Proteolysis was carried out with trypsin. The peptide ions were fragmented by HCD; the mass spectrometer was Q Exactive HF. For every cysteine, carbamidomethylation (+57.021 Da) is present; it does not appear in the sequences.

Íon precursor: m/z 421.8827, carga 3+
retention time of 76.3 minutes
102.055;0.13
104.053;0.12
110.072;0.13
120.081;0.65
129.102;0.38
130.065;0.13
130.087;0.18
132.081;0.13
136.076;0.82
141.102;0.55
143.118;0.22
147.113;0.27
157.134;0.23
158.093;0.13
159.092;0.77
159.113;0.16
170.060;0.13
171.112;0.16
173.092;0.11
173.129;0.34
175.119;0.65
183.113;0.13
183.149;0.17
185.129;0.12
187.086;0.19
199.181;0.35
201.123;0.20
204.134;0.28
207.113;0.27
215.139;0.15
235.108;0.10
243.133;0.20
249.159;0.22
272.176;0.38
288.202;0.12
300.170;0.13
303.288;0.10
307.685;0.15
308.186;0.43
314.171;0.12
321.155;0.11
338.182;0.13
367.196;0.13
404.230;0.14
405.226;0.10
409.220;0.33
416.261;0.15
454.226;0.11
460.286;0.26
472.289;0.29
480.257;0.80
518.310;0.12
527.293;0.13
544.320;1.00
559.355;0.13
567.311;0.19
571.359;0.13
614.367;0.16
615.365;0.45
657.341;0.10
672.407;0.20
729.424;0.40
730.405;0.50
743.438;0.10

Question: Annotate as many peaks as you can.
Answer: y1 +R 175.119 | y2 +Y 338.182 | y3 +A 409.220 | y4 +A 480.257 | b2 +LE 243.133 | b3 +A 314.171 | y1-NH3 158.093 | y2-NH3 321.155 | a2 215.139 | Imm-E 102.055 | Imm-Y 136.076

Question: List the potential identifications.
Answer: LEAENNLAAYR
How sure: 0.99
Probably co-isolated: VATVSLPR (2+, m/z 421.76): b2 171.112 | y4 472.289 | y5 571.359 | y6 672.407 | y7 743.438